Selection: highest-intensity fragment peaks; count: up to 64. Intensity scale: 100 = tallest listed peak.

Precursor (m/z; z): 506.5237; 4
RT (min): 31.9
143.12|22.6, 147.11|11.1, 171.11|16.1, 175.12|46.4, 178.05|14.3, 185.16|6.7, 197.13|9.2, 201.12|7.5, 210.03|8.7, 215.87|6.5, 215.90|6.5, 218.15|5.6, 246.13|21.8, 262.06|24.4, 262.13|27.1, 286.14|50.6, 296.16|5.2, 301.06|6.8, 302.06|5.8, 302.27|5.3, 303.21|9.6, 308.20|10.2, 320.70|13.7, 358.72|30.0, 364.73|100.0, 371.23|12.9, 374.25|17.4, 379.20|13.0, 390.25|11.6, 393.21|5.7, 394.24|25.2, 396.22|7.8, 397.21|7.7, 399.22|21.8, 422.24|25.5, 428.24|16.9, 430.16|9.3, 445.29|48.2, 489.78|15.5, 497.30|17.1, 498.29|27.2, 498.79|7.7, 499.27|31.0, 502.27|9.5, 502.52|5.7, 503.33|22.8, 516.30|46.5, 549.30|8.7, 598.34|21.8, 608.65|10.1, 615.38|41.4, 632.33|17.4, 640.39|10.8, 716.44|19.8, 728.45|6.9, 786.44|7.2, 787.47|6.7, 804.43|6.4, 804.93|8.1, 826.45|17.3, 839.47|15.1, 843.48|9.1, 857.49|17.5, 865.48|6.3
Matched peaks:
ion	m/z
y1	175.12
y2	303.21
y5^2	320.70
y3	390.25
precursor-NH3^4	502.27
precursor-NH3^4 iso1	502.52
y4	503.33
y15^3	608.65
y16^3	632.33
y5	640.39
y13^2	804.43
y13^2 iso1	804.93
Peptide matches:
1) KASEFATRDYTIHLSKR (confidence 90%)
PTMs: none
Theoretical neutral mass: 2022.0647 Da
Mass error: +0.5 ppm
Backbone bonds with an ion: 8 of 16
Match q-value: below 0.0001
Source protein: 60S ribosomal protein L31 (Esi_0141_0063, D8LF70)
Protein's organism: Ectocarpus siliculosus
Stretches of unproven order: S3-E4, F5-I12
Probably co-isolated: GIDLVAGGRR, 2+, precursor 507.30. Ions: b2 171.11, b3 286.14, b4 399.22, b5 498.29, y5 516.30, y7 728.45, b9 839.47, y8 843.48

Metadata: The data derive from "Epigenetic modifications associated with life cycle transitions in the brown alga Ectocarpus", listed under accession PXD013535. Derived from Ectocarpus siliculosus. Conditions of this sample: strain: Ec32; material: histones from isolated nuclei; extract: acid-extracted histones, SDS-PAGE gel band, protease digest. The proteins were cleaved with trypsin. Mass spectrometer Q Exactive HF-X, fragmentation HCD.